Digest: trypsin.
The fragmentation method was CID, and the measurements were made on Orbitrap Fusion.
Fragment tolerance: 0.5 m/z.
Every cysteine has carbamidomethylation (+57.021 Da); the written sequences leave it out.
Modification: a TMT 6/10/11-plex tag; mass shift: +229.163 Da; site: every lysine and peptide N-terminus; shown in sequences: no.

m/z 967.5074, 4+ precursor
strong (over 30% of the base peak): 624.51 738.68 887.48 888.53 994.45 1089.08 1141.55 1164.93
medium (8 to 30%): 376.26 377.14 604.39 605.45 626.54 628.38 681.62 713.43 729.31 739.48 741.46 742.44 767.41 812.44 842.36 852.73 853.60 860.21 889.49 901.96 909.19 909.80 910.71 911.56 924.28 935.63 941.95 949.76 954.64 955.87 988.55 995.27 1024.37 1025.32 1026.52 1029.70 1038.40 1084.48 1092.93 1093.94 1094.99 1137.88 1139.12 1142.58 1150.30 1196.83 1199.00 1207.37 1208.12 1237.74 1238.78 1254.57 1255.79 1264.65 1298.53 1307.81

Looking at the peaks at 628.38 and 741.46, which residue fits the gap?
They sit 113.08 apart, and that matches leucine or isoleucine (L/I) (residue mass 113.08).

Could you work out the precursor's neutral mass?
First m/z − 1.00728, then × 4: 3866.000 Da.

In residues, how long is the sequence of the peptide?
It contains 30 residues.

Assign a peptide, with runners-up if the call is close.
GNLGGIAVDDISINNHISQEDCAKPADLDK
ID confidence: 0.99

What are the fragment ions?
376.26 y1+, 604.39 y3+, 887.48 y6+, 738.68 y9++, 1150.30 y16++, 1207.37 y17++, 628.38 b5+, 741.46 b6+, 812.44 b7+, 1026.52 b9+, 1141.55 b10+, 1139.12 b20++, 1196.83 b21++, 994.45 b24+++, 1164.93 b29+++, 713.43 a6+, 377.14 y1+ iso1, 605.45 y3+ iso1, 742.44 b6+ iso1, 888.53 y6+ iso1, 1142.58 b10+ iso1

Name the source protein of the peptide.
Neuropilin-1 (NRP1, O14786), residues 788 to 817.